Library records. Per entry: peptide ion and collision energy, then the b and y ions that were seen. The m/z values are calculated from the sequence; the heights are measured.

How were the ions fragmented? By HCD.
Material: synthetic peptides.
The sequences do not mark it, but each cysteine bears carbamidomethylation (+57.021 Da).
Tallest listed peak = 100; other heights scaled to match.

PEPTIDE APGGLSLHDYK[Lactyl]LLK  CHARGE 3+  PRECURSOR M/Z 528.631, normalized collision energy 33
147.113	32	y1
169.097	15	b2
187.144	1	y3 2+
226.119	2	b3
260.197	20	y2
283.140	3	b4
367.203	2	b8 2+
373.281	8	y3
494.777	28	y7 2+
551.319	6	y8 2+
573.397	6	y4
594.835	17	y9 2+
596.340	2	b7
606.306	1	b11 2+
651.377	5	y10 2+
679.888	16	y11 2+
708.398	100	y12 2+
736.460	16	y5
756.925	15	y13 2+
851.487	39	y6
988.546	31	y7
1101.630	7	y8
1188.662	10	y9

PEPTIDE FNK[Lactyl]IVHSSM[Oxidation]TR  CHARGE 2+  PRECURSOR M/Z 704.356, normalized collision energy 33
367.666	15	y6 2+
462.235	100	b3
597.266	32	y5
734.325	52	y6
833.393	48	y7
946.477	19	y8

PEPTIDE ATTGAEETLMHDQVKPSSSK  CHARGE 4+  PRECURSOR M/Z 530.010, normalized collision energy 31
147.113	100	y1
173.092	42	b2
234.145	8	y2
321.177	1	y3
430.745	7	y8 2+
486.585	4	y13 3+
488.259	3	y9 2+
505.262	8	y5
556.788	11	y10 2+
572.614	7	y15 3+
615.300	7	y17 3+
622.309	9	y11 2+
648.983	20	y18 3+
678.851	7	y12 2+
729.375	31	y13 2+
732.425	2	y7
761.331	3	b8
793.896	12	y14 2+
858.417	3	y15 2+
975.511	2	y9
1112.569	1	y10

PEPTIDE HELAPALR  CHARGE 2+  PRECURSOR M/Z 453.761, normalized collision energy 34
175.119	36	y1
226.119	1	b4 2+
228.650	3	y4 2+
267.109	51	b2
288.203	3	y2
380.193	8	b3
451.230	8	b4
456.293	28	y4
527.330	29	y5
619.320	4	b6
640.414	100	y6
769.457	85	y7

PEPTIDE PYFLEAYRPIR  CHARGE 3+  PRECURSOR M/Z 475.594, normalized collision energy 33
175.119	20	y1
261.123	11	b2
271.182	1	y4 2+
288.203	1	y2
352.714	1	y5 2+
385.256	12	y3
388.232	17	y6 2+
408.192	2	b3
452.754	7	y7 2+
509.296	24	y8 2+
541.357	1	y4
582.830	100	y9 2+
650.318	1	b5
664.362	98	y10 2+
704.420	1	y5
775.457	2	y6
904.500	3	y7
1017.584	2	y8

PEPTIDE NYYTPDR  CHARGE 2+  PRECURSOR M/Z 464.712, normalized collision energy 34
175.119	51	y1
244.627	1	y4 2+
278.114	8	b2
290.146	4	y2
387.199	46	y3
441.177	6	b3
488.246	52	y4
651.310	100	y5
814.373	7	y6